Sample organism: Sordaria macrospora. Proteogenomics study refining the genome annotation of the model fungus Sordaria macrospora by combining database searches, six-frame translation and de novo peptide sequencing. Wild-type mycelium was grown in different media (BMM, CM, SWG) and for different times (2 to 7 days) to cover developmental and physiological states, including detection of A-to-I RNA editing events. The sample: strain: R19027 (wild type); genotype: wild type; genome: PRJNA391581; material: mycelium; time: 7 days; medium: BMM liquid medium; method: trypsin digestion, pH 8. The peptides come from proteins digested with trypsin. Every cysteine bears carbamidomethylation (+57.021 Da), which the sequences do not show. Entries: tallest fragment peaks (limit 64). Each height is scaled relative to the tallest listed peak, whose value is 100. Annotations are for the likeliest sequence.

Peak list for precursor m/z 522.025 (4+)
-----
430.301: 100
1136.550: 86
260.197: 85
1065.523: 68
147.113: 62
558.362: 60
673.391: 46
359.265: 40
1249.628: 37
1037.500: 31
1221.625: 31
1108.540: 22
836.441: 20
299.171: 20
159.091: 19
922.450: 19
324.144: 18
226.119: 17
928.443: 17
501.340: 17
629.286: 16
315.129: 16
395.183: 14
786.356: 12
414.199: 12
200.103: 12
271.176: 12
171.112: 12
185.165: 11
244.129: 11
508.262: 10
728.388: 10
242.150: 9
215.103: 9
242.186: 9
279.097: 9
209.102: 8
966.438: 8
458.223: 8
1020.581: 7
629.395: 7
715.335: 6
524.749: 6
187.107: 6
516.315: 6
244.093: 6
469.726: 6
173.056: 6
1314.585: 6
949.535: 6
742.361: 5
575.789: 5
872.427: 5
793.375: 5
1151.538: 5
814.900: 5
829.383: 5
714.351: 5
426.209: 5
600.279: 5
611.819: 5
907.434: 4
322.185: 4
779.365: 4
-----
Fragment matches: 147.113 (y1 +K), 260.197 (y2 +I), 359.265 (y3 +V), 430.301 (y4 +A), 501.340 (y5 +A), 558.362 (y6 +G), 673.391 (y7 +D), 836.441 (y8 +Y), 949.535 (y9 +L), 1020.581 (y10 +A), 215.103 (b2 +VD), 458.223 (b4 +KD), 629.286 (b6 +GN), 742.361 (b7 +I), 928.443 (b8 +W), 1065.523 (b9 +H), 1136.550 (b10 +A), 1249.628 (b11 +L), 242.186 (y2-H2O), 271.176 (y6-NH3^2), 524.749 (b9-NH3^2), 187.107 (a2), 171.112 (internal AV), 173.056 (internal DG), 200.103 (internal GAA), 209.102 (internal HA), 242.150 (internal AAV), 244.093 (internal DGA), 244.129 (internal DK), 279.097 (internal YD), 299.171 (internal GAAV), 315.129 (internal DGAA), 322.185 (internal HAL), 324.144 (internal WH), 395.183 (internal WHA), 159.091 (immonium W)
Proposed sequence: VDKDGNIWHALYDGAAVIK
Est. probability: 0.99
Modified residues: none
Formula: C95H145N25O28
Theoretical neutral mass: 2084.0691 Da
Backbone bonds with an ion: 15 of 18
From protein: SMP-30/Gluconolactonase/LRE-like region domain-containing protein (SMACR_06488, A0A8S8ZM65)
Location: 218-236
Order not shown by the fragments: V1-D2, K3-D4, G5-N6